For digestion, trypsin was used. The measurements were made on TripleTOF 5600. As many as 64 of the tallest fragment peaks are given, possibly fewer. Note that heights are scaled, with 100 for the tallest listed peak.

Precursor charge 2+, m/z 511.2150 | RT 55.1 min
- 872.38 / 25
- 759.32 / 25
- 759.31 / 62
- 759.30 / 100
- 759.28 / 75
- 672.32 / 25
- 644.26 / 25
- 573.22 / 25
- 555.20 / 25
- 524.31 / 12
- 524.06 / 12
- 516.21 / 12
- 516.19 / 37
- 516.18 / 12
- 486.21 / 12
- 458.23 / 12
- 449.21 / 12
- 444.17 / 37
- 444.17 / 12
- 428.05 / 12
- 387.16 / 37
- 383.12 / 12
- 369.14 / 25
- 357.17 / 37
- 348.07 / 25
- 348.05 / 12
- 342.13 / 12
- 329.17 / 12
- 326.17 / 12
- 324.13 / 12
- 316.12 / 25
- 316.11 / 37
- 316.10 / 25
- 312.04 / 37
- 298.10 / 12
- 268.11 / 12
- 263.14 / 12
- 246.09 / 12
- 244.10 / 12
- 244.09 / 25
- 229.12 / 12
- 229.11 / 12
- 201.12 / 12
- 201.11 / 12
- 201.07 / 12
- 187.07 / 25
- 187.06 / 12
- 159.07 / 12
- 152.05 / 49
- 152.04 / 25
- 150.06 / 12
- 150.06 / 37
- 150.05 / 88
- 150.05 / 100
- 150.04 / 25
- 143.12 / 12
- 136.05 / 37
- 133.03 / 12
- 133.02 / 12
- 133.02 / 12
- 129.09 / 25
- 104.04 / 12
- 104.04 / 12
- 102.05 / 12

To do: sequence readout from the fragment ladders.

The precursor is at m/z 511.2150, its charge is 2+, and its neutral mass is 1020.415 Da.

y series (read from the C-terminus; start 19.018, water plus a proton):
y1 150.06: +131.04 = M
y2 263.14: +113.08 = L/I
y? 449.21: +186.07 = a gap consistent with W, or A + D, or E + G
MH+ exceeds the last y ion by 572.21, corresponding to a gap (residues unknown)

b ladder (N-terminus first), start = proton (1.007):
b? 187.07: +186.06 = a gap consistent with W, or A + D, or E + G
b? 316.11: +129.04 = E
b? 387.16: +71.05 = A
b? 516.19: +129.03 = E
b? 573.22: +57.03 = G
b? 644.26: +71.04 = A
b? 759.28: +115.02 = D
What is left from the last b ion to MH+ less water: 244.13 = a gap consistent with F + P, or L/I + M

Partial sequence: <186.06>EAEGADLM. Any L could be I.

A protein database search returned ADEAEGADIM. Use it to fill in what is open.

Gap 186.06 -> AD (186.064)
Total: 1020.407 Da calculated, 1020.415 Da from the precursor.

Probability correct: 99%
Annotated peaks:
150.06: y1
263.14: y2
449.21: y4
187.07: b2
316.11: b3
387.16: b4
516.19: b5
573.22: b6
644.26: b7
759.28: b8
369.14: b4-H2O
555.20: b6-H2O